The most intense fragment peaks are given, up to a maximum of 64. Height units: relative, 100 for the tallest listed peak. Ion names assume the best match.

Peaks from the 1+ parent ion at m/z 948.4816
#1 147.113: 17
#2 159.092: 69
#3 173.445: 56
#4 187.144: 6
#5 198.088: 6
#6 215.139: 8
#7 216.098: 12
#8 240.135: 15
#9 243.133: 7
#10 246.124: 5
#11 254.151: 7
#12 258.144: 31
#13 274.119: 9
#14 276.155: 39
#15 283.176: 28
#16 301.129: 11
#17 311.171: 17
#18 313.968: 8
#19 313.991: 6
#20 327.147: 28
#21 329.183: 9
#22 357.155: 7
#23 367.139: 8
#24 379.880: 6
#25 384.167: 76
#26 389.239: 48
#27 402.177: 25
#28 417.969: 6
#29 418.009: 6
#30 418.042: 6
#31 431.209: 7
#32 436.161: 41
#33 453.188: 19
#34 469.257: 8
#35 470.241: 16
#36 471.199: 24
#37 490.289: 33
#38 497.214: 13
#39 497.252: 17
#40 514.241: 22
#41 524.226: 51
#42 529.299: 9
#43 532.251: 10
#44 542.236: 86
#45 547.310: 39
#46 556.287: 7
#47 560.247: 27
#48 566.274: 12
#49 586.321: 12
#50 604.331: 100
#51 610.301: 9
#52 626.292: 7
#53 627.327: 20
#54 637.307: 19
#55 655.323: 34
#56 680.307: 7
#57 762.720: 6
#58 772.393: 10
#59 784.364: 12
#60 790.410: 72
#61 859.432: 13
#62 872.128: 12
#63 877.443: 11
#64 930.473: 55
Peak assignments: {"y1": 147.113, "y2": 276.155, "y3": 389.239, "y4": 490.289, "y5": 547.310, "y6": 604.331, "y7": 790.410, "y8": 877.443, "b4": 402.177, "b6": 560.247, "y2-H2O": 258.144, "y5-H2O": 529.299, "y6-H2O": 586.321, "y7-H2O": 772.393, "y8-H2O": 859.432, "b4-H2O": 384.167, "b6-H2O": 542.236, "b7-H2O": 655.323, "b8-H2O": 784.364, "a6": 532.251, "precursor-H2O": 930.473, "internal-TI-CO": 187.144, "internal-GGT-H2O": 198.088, "internal-TI": 215.139, "internal-GGT": 216.098, "internal-IE": 243.133, "internal-SW-CO": 246.124, "internal-SW": 274.119, "internal-WGG": 301.129, "internal-GGTI": 329.183, "imm(W)": 159.092}
ID: ASWGGTIEK
Chance of being right: 99%
Formula: C42H65N11O14; Matched intensity: 63%; Bonds covered: 8 of 8; Source protein: Neurobeachin-like protein 1 (NBEAL1, Q6ZS30); Protein positions: 750-758; Observed mass: 947.474 Da; Order not shown by the fragments: none

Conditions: The sample comes from Homo sapiens. Enzyme field: none; sample not digested. Run on Orbitrap Fusion.